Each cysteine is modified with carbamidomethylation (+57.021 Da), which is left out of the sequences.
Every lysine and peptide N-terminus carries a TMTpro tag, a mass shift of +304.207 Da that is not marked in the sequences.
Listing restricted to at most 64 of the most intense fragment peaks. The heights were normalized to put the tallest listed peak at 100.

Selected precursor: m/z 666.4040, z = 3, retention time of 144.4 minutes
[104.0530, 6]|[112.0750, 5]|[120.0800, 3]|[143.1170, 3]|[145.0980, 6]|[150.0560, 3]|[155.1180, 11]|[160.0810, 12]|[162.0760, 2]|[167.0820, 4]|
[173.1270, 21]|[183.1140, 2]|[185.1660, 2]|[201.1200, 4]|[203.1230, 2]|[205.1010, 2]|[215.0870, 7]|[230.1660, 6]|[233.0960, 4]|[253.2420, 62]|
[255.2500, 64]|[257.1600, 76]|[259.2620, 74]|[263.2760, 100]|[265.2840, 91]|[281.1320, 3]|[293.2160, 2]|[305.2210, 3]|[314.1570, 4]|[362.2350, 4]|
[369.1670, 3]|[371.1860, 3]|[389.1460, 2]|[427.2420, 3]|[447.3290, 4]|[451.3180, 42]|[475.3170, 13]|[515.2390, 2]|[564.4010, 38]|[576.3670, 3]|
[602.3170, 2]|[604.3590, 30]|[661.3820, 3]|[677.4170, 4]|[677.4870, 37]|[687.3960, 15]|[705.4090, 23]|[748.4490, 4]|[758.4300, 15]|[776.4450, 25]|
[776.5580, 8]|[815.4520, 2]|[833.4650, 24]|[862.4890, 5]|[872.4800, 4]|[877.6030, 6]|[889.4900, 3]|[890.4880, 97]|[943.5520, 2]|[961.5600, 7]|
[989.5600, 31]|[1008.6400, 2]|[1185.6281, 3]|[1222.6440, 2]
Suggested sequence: GIETAGGVMTVLIK (more likely than not, 70%) or GLETAGGVMTVLIK (less likely, 25%)
The I/L forms fit the peaks equally well.
Measured neutral mass: 1996.190 Da
Identified fragments (top candidate): 104.0530 = Imm-M, 205.1010 = MT-CO internal, 233.0960 = MT internal, 362.2350 = b1, 447.3290 = a2, 451.3180 = y1, 475.3170 = b2, 564.4010 = y2, 576.3670 = a3, 604.3590 = b3, 677.4170 = a4, 677.4870 = y3, 687.3960 = b4-H2O, 705.4090 = b4, 748.4490 = a5, 758.4300 = b5-H2O, 776.4450 = b5, 776.5580 = y4, 815.4520 = b6-H2O, 833.4650 = b6, 862.4890 = a7, 872.4800 = b7-H2O, 877.6030 = y5, 890.4880 = b7, 961.5600 = a8, 989.5600 = b8, 1008.6400 = y6

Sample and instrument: Sample from Cricetulus griseus. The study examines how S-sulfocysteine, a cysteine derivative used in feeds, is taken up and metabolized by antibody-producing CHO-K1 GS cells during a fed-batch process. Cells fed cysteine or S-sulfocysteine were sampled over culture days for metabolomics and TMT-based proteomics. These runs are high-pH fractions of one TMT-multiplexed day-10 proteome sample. Digested with trypsin. Recorded on timsTOF Pro.